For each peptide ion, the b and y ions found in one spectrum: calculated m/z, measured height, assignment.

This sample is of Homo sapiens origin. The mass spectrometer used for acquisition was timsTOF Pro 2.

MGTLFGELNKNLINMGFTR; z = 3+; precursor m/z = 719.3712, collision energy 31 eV
290.117/100[b3+] 423.235/22[y3+] 480.257/64[y4+] 597.327/45[y10++] 607.291/76[b6+] 611.297/96[y5+]
654.348/65[y11++] 659.845/85[b12++] 710.890/45[y12++] 725.340/84[y6+] 736.333/49[b7+] 803.922/78[y14++]
838.424/84[y7+] 877.456/44[y15++] 933.998/36[y16++] 951.508/18[y8+] 1013.033/51[y18++] 1065.551/67[y9+]
1205.598/78[b11+] 1307.689/20[y11+] 1318.682/20[b12+]

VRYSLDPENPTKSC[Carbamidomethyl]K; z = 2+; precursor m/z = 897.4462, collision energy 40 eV
307.143/73[y2+] 506.272/18[b4+] 619.356/100[b5+] 720.371/18[y6+] 734.383/79[b6+] 834.414/79[y7+]
960.479/96[b8+] 1060.509/64[y9+] 1074.521/38[b9+] 1400.717/38[b12+]

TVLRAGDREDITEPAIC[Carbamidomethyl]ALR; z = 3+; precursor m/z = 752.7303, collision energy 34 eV
499.773/22[b9++] 557.286/69[b10++] 613.828/52[b11++] 664.352/29[b12++] 713.394/30[b7+] 728.873/53[b13++]
772.398/24[y13++] 800.445/33[y7+] 869.460/45[b16++] 984.994/31[b18++] 1041.536/36[b19++] 1143.619/100[y10+]

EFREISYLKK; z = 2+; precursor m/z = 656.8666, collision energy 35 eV
275.208/57[y2+] 388.292/46[y3+] 551.355/89[y4+] 562.262/19[b4+] 675.346/91[b5+] 925.441/43[b7+]
1038.526/63[b8+] 1166.620/100[b9+]